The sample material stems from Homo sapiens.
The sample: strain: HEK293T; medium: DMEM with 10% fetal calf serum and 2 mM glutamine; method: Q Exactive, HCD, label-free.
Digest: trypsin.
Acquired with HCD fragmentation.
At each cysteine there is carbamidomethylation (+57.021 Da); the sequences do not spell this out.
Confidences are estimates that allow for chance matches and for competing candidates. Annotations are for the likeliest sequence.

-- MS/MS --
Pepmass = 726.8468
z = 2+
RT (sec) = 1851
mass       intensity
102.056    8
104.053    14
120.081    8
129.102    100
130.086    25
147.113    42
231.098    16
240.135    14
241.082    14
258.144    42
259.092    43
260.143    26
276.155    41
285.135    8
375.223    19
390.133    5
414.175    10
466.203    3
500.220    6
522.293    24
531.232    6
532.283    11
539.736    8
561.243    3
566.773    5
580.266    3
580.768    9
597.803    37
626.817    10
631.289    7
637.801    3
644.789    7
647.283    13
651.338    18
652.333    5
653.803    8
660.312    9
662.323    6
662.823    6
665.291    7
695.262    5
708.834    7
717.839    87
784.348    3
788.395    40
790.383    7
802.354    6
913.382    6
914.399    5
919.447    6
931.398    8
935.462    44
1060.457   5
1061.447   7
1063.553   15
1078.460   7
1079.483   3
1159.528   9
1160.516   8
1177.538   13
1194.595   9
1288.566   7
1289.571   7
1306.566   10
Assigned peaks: {"147.113": "y1 +K", "276.155": "y2 +E", "375.223": "y3 +V", "522.293": "y4 +F", "651.338": "y5 +E", "788.395": "y6 +H", "935.462": "y7 +F", "1063.553": "y8 +K", "532.283": "y8^2", "1194.595": "y9 +M", "597.803": "y9^2", "662.323": "y10^2 +E", "259.092": "b2 +EE", "390.133": "b3 +M", "665.291": "b5 +KF", "802.354": "b6 +H", "931.398": "b7 +E", "466.203": "b7^2", "1078.460": "b8 +F", "539.736": "b8^2", "1177.538": "b9 +V", "1306.566": "b10 +E", "129.102": "y1-18", "130.086": "y1-17", "258.144": "y2-18", "241.082": "b2-18", "500.220": "b4-18", "647.283": "b5-18", "784.348": "b6-18", "913.382": "b7-18", "1060.457": "b8-18", "1061.447": "b8-17", "1159.528": "b9-18", "1160.516": "b9-17", "580.266": "b9-18^2", "1288.566": "b10-18", "644.789": "b10-18^2", "102.056": "a1", "231.098": "a2", "717.839": "prec-18^2", "260.143": "internal MK", "285.135": "internal FH", "414.175": "internal FHE", "561.243": "internal FHEF", "104.053": "M immonium", "120.081": "F immonium", "662.823": "y10^2 M+1", "1289.571": "b10-18 M+1"}
Peptide: EEMKFHEFVEK, probability 99%
Mods: none
Formula: C66H97N15O20S
Error: +2.4 ppm
Explained intensity: 89%
Bonds covered: 10 of 10
Neutral mass: 1451.679 Da
Residues whose order the peaks leave open: none